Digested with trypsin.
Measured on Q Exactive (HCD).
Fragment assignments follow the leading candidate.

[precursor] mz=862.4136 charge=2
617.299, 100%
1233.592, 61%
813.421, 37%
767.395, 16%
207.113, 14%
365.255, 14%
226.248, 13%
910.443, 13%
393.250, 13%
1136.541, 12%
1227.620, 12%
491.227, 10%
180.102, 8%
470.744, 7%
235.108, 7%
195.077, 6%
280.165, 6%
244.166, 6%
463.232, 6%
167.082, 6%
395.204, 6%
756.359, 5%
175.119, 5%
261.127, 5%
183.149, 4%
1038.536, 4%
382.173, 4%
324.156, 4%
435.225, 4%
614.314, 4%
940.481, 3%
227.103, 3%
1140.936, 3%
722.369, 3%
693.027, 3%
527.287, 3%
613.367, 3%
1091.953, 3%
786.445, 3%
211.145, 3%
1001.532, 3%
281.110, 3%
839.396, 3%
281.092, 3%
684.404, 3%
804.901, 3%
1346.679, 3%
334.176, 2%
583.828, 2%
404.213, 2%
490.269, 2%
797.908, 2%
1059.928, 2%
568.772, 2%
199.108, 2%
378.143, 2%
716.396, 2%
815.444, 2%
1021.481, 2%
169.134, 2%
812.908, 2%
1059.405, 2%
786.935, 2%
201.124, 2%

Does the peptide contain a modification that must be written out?
Yes, namely phosphorylation on S2.

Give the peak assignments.
175.119 [y1], 395.204 [y3], 910.443 [y8], 1136.541 [y10], 568.772 [y10++], 1233.592 [y11], 617.299 [y11++], 1346.679 [y12], 722.369 [y13++], 281.092 [b2], 378.143 [b3], 491.227 [b4], 1021.481 [y9-H2O], 280.165 [b3-H3PO4], 393.250 [b4-H3PO4], 716.396 [b7-H3PO4], 463.232 [a4], 813.421 [precursor-H3PO4++], 183.149 [internal PL-CO], 199.108 [internal PE-CO], 211.145 [internal PL], 227.103 [internal PE], 324.156 [internal PPE]

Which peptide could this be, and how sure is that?
LS(+79.97)PLPPEPVGFDYGR [99%]